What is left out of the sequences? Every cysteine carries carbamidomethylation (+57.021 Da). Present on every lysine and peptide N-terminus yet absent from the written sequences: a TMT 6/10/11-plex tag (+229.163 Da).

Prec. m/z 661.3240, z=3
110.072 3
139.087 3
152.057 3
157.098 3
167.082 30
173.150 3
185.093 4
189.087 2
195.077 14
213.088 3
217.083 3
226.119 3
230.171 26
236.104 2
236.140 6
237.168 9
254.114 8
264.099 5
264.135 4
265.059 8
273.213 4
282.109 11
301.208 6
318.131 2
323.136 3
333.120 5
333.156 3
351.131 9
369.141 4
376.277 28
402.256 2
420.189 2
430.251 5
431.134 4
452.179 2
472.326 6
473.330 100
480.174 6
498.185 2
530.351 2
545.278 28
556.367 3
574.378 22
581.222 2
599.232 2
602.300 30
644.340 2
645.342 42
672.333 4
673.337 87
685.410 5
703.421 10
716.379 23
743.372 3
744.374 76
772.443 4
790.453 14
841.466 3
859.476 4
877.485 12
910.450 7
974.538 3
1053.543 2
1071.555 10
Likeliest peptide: AEDGAAPS[Phospho]PSSETPK
Est. probability: 99%
Modifications: phosphorylation on S8
Chemical formula: C75[13C]8H135N18[15N]2O33P
Residues the ladder does not order: P7-S8
Assignments: 473.330 [y(2)], 673.337 [b(5)], 744.374 [b(6)], 645.342 [a(5)], 167.082 [internal-PS-H2O], 602.300 [b(4)], 376.277 [y(1)], 545.278 [b(3)], 230.171 [whole tag], 716.379 [a(6)], 574.378 [y(3)], 790.453 [y(5)], 877.485 [y(6)], 703.421 [y(4)], 237.168 [y(2)(2+)], 265.059 [internal-PS[Phospho]], 910.450 [b(8)-H3PO4], 301.208 [b(1)], 430.251 [b(2)], 685.410 [y(4)-H2O], 185.093 [internal-PS], 859.476 [y(6)-H2O], 273.213 [a(1)], 772.443 [y(5)-H2O], 974.538 [y(7)], 556.367 [y(3)-H2O], 217.083 [internal-SE], 157.098 [internal-PS-CO], 318.131 [internal-SET], 402.256 [a(2)], 189.087 [internal-SE-CO]

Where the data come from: Sampled organism(s): Mus musculus. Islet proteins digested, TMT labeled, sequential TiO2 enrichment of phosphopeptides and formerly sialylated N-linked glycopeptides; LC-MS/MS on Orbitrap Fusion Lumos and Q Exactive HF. Sample details: strain: C57BL/6J; material: pancreatic islets.